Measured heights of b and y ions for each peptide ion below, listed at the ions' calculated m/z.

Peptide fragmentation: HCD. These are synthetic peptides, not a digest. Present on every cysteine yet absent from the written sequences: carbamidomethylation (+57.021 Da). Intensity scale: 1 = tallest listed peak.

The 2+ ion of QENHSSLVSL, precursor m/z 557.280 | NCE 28
-----
[132.102:0.21] (y1)
[219.134:1.00] (y2)
[318.202:0.04] (y3)
[342.141:0.04] (b6^2)
[398.683:0.13] (b7^2)
[448.217:0.06] (b8^2)
[491.733:0.07] (b9^2)
[509.210:0.02] (b4)
[596.242:0.03] (b5)
[683.274:0.09] (b6)
[796.358:0.50] (b7)
[895.427:0.54] (b8)
[982.459:0.06] (b9)
-----

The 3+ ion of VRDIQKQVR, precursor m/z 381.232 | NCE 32
-----
[175.119:0.23] (y1)
[256.177:0.05] (b2)
[274.187:0.13] (y2)
[371.204:1.00] (b3)
[402.246:0.34] (y3)
[484.288:0.24] (b4)
[530.341:0.34] (y4)
[612.346:0.08] (b5)
[658.399:0.07] (y5)
[740.441:0.02] (b6)
-----

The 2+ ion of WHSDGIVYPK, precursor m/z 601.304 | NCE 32
-----
[147.113:0.29] (y1)
[244.166:1.00] (y2)
[324.146:0.67] (b2)
[407.229:0.33] (y3)
[506.297:0.08] (y4)
[508.264:0.46] (y9^2)
[676.403:0.09] (y6)
[696.310:0.14] (b6)
[791.430:0.05] (y7)
[795.378:0.14] (b7)
[878.462:0.58] (y8)
[958.442:0.10] (b8)
[1015.521:0.09] (y9)
-----

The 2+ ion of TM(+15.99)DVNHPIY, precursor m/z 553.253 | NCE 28
-----
[182.081:0.19] (y1)
[249.090:0.27] (b2)
[295.165:0.05] (y2)
[357.647:0.08] (b6^2)
[364.117:0.15] (b3)
[392.218:0.31] (y3)
[406.174:0.07] (b7^2)
[462.716:0.30] (b8^2)
[502.729:0.14] (y8^2)
[529.277:0.06] (y4)
[577.229:0.03] (b5)
[643.320:0.17] (y5)
[714.288:0.27] (b6)
[742.388:0.13] (y6)
[811.340:0.02] (b7)
[857.415:1.00] (y7)
[924.424:0.09] (b8)
[1004.451:0.09] (y8)
-----

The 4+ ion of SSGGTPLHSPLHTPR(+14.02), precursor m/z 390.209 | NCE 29
-----
[175.071:0.37] (b2)
[189.135:0.30] (y1)
[262.651:0.36] (y4^2)
[286.187:0.43] (y2)
[319.193:0.03] (y5^2)
[320.179:0.17] (y8^3)
[357.873:0.06] (y9^3)
[367.719:0.16] (y6^2)
[387.235:0.59] (y3)
[411.235:0.39] (y7^2)
[423.907:0.08] (y11^3)
[479.764:0.79] (y8^2)
[524.294:0.56] (y4)
[536.307:0.29] (y9^2)
[584.833:0.75] (y10^2)
[635.357:0.03] (y11^2)
[637.378:0.11] (y5)
[663.867:0.05] (y12^2)
[692.378:0.08] (y13^2)
[734.431:1.00] (y6)
[821.463:0.65] (y7)
[958.522:0.18] (y8)
-----